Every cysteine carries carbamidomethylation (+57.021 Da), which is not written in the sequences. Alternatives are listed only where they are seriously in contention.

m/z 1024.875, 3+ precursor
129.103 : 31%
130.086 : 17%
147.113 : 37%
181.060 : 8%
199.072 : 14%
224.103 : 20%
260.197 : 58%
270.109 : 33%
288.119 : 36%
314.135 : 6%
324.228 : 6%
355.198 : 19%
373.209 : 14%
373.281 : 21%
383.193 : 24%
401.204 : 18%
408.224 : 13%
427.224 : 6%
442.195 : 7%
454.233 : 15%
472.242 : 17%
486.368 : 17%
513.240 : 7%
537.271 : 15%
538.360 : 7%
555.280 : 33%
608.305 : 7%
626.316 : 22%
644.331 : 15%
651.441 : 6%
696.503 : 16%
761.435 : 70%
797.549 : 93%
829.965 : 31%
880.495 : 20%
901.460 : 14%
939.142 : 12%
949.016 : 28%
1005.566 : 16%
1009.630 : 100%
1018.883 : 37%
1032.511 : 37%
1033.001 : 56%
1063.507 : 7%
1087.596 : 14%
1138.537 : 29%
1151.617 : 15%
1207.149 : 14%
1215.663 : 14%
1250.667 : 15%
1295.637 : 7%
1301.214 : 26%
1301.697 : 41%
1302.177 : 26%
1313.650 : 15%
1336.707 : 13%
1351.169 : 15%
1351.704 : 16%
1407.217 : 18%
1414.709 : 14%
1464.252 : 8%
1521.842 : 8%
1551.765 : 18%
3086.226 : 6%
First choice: ESALATAQQYLHTHPSGRDPDTPILIIK [almost certain]
Modifications: none
Elemental formula: C136H218N38O43
Calculated monoisotopic mass: 3071.6040 Da
Matched intensity: 72%
Cleavages seen: 17 of 27
Protein match: Advillin (AVIL, O75366)
Residues: 669-696
Organism: Homo sapiens
Annotated peaks: 129.103 y1-H2O | 130.086 y1-NH3 | 147.113 y1 | 199.072 b2-H2O | 260.197 y2 | 270.109 b3-H2O | 288.119 b3 | 314.135 int. PDT | 324.228 int. PIL | 373.209 a4 | 373.281 y3 | 383.193 b4-H2O | 401.204 b4 | 454.233 b5-H2O | 472.242 b5 | 486.368 y4 | 513.240 int. PSGRD | 555.280 b6-H2O | 626.316 b7-H2O | 644.331 b7 | 696.503 y6 | 761.435 y14++ | 797.549 y7 | 829.965 y15++ | 880.495 y16++ | 949.016 y17++ | 1005.566 y18++ | 1009.630 y9 | 1018.883 parent-H2O+++ | 1032.511 b19++ | 1063.507 b10 | 1138.537 b21++ | 1250.667 y22++ | 1295.637 b12-H2O | 1313.650 b12 | 1336.707 y24++ | 1407.217 b26++ | 1414.709 b13 | 1551.765 b14

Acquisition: Sample source (organism): Homo sapiens. Peptides were generated by digestion with trypsin. Fragment ions were generated by HCD.